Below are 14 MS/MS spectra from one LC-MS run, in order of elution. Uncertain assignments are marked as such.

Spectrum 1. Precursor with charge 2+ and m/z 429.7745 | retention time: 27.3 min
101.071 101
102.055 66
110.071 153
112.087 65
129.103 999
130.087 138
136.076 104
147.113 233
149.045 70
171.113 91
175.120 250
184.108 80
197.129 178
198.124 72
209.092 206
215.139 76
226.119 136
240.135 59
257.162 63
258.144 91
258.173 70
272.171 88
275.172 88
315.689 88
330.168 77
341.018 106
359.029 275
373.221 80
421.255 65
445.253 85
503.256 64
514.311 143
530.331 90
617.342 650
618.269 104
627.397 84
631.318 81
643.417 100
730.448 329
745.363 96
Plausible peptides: {"KSLVGVQK": "strong"}
Elemental formula: C38H71N11O11
Precursor mass error: +1.2 ppm
Explained intensity: 38%
Backbone bonds with an ion: 5 of 7
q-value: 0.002
Assignments:
101.071 101 imm. Q
102.055 66 unknown
110.071 153 unknown
112.087 65 unknown
129.103 999 y1-H2O
130.087 138 y1-NH3
136.076 104 unknown
147.113 233 y1
149.045 70 unknown
171.113 91 unknown
175.120 250 unknown
184.108 80 unknown
197.129 178 unknown
198.124 72 b2-H2O
209.092 206 unknown
215.139 76 unknown
226.119 136 unknown
240.135 59 unknown
257.162 63 y2-H2O
258.144 91 y2-NH3
258.173 70 unknown
272.171 88 unknown
275.172 88 y2
315.689 88 unknown
330.168 77 unknown
341.018 106 unknown
359.029 275 unknown
373.221 80 unknown
421.255 65 unknown
445.253 85 unknown
503.256 64 unknown
514.311 143 unknown
530.331 90 y5
617.342 650 unknown
618.269 104 unknown
627.397 84 unknown
631.318 81 unknown
643.417 100 y6
730.448 329 y7
745.363 96 unknown

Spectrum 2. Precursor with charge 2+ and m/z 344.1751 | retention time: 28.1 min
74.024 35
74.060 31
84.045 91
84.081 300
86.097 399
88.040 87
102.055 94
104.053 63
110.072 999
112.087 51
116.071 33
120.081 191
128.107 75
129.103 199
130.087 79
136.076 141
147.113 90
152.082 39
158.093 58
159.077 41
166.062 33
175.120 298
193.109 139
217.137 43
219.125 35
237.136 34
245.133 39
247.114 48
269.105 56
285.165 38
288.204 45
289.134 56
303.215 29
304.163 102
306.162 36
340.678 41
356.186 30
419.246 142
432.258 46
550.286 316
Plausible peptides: unknown

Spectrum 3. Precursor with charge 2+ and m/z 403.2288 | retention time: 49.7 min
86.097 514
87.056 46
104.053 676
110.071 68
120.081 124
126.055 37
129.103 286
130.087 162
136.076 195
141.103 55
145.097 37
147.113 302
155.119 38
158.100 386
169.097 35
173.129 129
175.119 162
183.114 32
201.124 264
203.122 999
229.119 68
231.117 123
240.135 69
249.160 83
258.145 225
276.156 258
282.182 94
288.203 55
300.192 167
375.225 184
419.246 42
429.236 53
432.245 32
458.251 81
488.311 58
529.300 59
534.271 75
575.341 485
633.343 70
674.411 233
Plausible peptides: {"MVSLVEK": "very strong"}
Elemental formula: C35H64N8O11S
Precursor mass error: +1.9 ppm
Explained intensity: 75%
Backbone bonds with an ion: 6 of 6
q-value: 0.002
Assignments:
86.097 514 imm. L/I
87.056 46 unknown
104.053 676 imm. M
110.071 68 unknown
120.081 124 unknown
126.055 37 unknown
129.103 286 y1-H2O
130.087 162 y1-NH3
136.076 195 unknown
141.103 55 unknown
145.097 37 unknown
147.113 302 y1
155.119 38 unknown
158.100 386 unknown
169.097 35 unknown
173.129 129 internal SL-CO
175.119 162 unknown
183.114 32 internal SL-H2O
201.124 264 internal SL
203.122 999 a2
229.119 68 internal VE
231.117 123 b2
240.135 69 unknown
249.160 83 unknown
258.145 225 y2-H2O
276.156 258 y2
282.182 94 internal VSL-H2O
288.203 55 unknown
300.192 167 internal VSL
375.225 184 y3
419.246 42 unknown
429.236 53 internal SLVE
432.245 32 unknown
458.251 81 unknown
488.311 58 y4
529.300 59 unknown
534.271 75 unknown
575.341 485 y5
633.343 70 unknown
674.411 233 y6

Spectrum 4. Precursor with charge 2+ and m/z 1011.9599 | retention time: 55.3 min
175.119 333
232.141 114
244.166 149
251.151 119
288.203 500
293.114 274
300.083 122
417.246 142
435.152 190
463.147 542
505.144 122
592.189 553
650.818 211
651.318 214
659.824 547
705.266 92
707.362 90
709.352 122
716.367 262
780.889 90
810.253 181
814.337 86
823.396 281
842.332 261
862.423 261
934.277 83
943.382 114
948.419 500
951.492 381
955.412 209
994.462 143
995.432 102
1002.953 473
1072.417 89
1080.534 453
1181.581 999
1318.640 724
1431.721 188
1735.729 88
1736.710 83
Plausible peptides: no reliable match

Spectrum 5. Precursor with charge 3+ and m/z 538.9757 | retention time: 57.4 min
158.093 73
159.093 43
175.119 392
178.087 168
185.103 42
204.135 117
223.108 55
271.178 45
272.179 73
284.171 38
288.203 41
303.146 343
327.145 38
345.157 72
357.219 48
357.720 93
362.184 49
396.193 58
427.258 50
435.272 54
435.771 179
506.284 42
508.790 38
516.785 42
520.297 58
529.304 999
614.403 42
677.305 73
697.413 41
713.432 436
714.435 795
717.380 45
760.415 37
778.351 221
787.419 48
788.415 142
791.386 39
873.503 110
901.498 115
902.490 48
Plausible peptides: no confident match

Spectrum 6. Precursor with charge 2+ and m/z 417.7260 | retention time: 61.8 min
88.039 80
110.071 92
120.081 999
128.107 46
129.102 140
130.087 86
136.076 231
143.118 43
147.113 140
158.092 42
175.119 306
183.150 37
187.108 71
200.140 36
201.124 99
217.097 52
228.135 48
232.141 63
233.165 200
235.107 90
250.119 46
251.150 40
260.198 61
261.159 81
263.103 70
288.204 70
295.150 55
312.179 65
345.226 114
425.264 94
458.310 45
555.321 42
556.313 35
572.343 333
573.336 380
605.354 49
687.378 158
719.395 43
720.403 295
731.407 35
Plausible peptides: {"FDNILGR": "moderate", "FNDILGR": "very weak"}
Assignments for the first candidate:
88.039 80 imm. D
110.071 92 unknown
120.081 999 imm. F
128.107 46 unknown
129.102 140 unknown
130.087 86 unknown
136.076 231 unknown
143.118 43 unknown
147.113 140 unknown
158.092 42 y1-NH3
175.119 306 y1
183.150 37 unknown
187.108 71 unknown
200.140 36 internal NI-CO
201.124 99 unknown
217.097 52 unknown
228.135 48 internal NI
232.141 63 y2
233.165 200 unknown
235.107 90 a2
250.119 46 unknown
251.150 40 unknown
260.198 61 unknown
261.159 81 unknown
263.103 70 b2
288.204 70 unknown
295.150 55 unknown
312.179 65 unknown
345.226 114 y3
425.264 94 unknown
458.310 45 y4
555.321 42 y5-NH3
556.313 35 unknown
572.343 333 unknown
573.336 380 unknown
605.354 49 unknown
687.378 158 y6
719.395 43 unknown
720.403 295 unknown
731.407 35 unknown

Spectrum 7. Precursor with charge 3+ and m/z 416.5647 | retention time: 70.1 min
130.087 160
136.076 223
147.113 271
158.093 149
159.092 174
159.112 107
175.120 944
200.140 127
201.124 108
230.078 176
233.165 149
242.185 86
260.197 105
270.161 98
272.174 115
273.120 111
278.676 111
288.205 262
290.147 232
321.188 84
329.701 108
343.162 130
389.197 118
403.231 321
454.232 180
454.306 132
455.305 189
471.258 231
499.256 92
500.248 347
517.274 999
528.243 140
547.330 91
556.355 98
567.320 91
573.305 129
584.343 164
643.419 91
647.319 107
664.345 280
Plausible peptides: {"LKDNLFNLDR": "very strong"}
Elemental formula: C55H90N16O17
Precursor mass error: +4.2 ppm
Explained intensity: 58%
Backbone bonds with an ion: 7 of 9
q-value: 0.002
Assignments:
130.087 160 unknown
136.076 223 unknown
147.113 271 unknown
158.093 149 y1-NH3
159.092 174 unknown
159.112 107 unknown
175.120 944 y1
200.140 127 unknown
201.124 108 unknown
230.078 176 internal DN
233.165 149 unknown
242.185 86 b2
260.197 105 unknown
270.161 98 unknown
272.174 115 unknown
273.120 111 y2-NH3
278.676 111 unknown
288.205 262 unknown
290.147 232 y2
321.188 84 unknown
329.701 108 unknown
343.162 130 internal DNL
389.197 118 unknown
403.231 321 y3
454.232 180 b4-NH3
454.306 132 unknown
455.305 189 unknown
471.258 231 b4
499.256 92 unknown
500.248 347 y4-NH3
517.274 999 y4
528.243 140 unknown
547.330 91 unknown
556.355 98 unknown
567.320 91 b5-NH3
573.305 129 unknown
584.343 164 b5
643.419 91 unknown
647.319 107 y5-NH3
664.345 280 y5

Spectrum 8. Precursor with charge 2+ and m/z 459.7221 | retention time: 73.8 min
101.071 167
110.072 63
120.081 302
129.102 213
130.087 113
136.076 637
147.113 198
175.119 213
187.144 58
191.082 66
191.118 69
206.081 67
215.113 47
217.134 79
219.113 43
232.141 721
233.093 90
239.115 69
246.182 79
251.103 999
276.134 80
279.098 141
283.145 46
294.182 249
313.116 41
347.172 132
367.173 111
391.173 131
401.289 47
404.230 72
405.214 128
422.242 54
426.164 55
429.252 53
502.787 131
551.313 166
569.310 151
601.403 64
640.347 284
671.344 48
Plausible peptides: {"DYAFQFK": "strong"}
Elemental formula: C45H59N9O12
Precursor mass error: +1.4 ppm
Explained intensity: 62%
Backbone bonds with an ion: 5 of 6
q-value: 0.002
Assignments:
101.071 167 imm. Q
110.072 63 unknown
120.081 302 imm. F
129.102 213 y1-H2O
130.087 113 y1-NH3
136.076 637 imm. Y
147.113 198 y1
175.119 213 unknown
187.144 58 unknown
191.082 66 unknown
191.118 69 internal AF-CO
206.081 67 unknown
215.113 47 unknown
217.134 79 unknown
219.113 43 internal AF
232.141 721 unknown
233.093 90 unknown
239.115 69 unknown
246.182 79 unknown
251.103 999 a2
276.134 80 internal FQ
279.098 141 b2
283.145 46 unknown
294.182 249 y2
313.116 41 unknown
347.172 132 internal AFQ
367.173 111 unknown
391.173 131 unknown
401.289 47 unknown
404.230 72 y3-H2O
405.214 128 y3-NH3
422.242 54 y3
426.164 55 unknown
429.252 53 unknown
502.787 131 unknown
551.313 166 unknown
569.310 151 y4
601.403 64 unknown
640.347 284 y5
671.344 48 unknown

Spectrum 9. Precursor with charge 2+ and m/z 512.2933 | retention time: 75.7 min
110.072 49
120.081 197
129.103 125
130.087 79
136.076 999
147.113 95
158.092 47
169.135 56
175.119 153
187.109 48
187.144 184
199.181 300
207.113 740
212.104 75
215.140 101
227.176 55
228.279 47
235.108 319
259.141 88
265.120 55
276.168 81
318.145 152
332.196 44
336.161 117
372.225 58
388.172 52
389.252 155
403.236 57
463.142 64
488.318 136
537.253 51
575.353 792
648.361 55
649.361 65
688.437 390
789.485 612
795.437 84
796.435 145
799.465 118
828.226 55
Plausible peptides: {"AYTLSVLTR": "strong"}
Elemental formula: C46H78N12O14
Precursor mass error: -3.9 ppm
Explained intensity: 74%
Backbone bonds with an ion: 7 of 8
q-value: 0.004
Assignments:
110.072 49 unknown
120.081 197 unknown
129.103 125 unknown
130.087 79 unknown
136.076 999 imm. Y
147.113 95 unknown
158.092 47 y1-NH3
169.135 56 unknown
175.119 153 y1
187.109 48 internal SV
187.144 184 internal TL-CO
199.181 300 unknown
207.113 740 a2
212.104 75 unknown
215.140 101 internal TL
227.176 55 unknown
228.279 47 unknown
235.108 319 b2
259.141 88 y2-NH3
265.120 55 internal YT
276.168 81 y2
318.145 152 b3-H2O
332.196 44 unknown
336.161 117 b3
372.225 58 y3-NH3
388.172 52 unknown
389.252 155 y3
403.236 57 unknown
463.142 64 unknown
488.318 136 y4
537.253 51 unknown
575.353 792 y5
648.361 55 unknown
649.361 65 unknown
688.437 390 y6
789.485 612 y7
795.437 84 unknown
796.435 145 unknown
799.465 118 unknown
828.226 55 unknown

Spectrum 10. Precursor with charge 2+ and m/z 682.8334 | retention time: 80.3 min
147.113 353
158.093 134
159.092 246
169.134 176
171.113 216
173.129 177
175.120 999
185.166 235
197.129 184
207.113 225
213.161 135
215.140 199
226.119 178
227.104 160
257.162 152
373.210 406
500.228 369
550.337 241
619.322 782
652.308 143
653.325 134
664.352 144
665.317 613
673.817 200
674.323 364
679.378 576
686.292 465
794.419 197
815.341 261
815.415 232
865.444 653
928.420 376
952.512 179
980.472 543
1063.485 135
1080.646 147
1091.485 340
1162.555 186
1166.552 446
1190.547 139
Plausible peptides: no reliable match

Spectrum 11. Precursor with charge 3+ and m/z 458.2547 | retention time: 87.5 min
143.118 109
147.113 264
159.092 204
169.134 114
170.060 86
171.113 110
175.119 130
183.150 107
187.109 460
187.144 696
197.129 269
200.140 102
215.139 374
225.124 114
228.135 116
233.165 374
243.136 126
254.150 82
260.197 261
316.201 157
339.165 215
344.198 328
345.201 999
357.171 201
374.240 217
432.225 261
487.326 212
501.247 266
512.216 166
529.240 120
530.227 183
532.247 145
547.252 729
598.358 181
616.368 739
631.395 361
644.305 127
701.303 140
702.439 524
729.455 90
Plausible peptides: unidentified

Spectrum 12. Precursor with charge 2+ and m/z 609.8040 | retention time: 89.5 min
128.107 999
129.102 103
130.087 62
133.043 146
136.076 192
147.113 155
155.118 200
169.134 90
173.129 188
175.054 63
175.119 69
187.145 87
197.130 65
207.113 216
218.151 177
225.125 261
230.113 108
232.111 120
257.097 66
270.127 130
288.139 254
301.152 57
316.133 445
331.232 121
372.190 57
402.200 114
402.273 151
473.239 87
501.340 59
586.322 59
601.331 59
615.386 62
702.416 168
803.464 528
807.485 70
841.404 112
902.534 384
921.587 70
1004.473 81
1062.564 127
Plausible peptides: unidentified

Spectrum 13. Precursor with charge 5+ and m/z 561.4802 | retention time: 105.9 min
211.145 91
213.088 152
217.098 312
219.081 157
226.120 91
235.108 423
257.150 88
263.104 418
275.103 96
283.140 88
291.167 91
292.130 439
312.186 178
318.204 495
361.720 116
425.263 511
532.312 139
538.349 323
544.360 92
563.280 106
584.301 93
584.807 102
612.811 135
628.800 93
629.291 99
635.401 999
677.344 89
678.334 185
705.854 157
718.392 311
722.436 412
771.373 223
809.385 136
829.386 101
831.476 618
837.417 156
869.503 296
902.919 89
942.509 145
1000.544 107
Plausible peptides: unassigned

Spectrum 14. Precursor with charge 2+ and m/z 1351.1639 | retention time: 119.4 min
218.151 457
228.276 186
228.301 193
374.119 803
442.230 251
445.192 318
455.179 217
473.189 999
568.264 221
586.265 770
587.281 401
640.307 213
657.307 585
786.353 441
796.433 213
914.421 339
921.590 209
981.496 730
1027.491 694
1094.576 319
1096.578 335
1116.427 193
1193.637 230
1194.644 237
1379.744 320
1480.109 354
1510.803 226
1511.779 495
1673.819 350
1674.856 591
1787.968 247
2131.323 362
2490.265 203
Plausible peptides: unassigned

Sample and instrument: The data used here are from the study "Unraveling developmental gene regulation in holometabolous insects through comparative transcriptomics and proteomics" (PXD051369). Source species: Bombyx mori. Developmental time course of the silkworm Bombyx mori covering egg, larval, pupal and adult stages, profiled by paired proteomics and 3' RNA-seq from the same whole-animal samples. Five pooled replicates per timepoint were measured by label-free single-shot proteomics to characterise stage-specific protein dynamics and compare them with transcripts and with Drosophila melanogaster. Experimental condition: material: whole animal; time: pupa, day 3 post-pupation; stage: pupa. Digestion protease: trypsin. Fragment spectra were generated by HCD and measured on Orbitrap Exploris 480.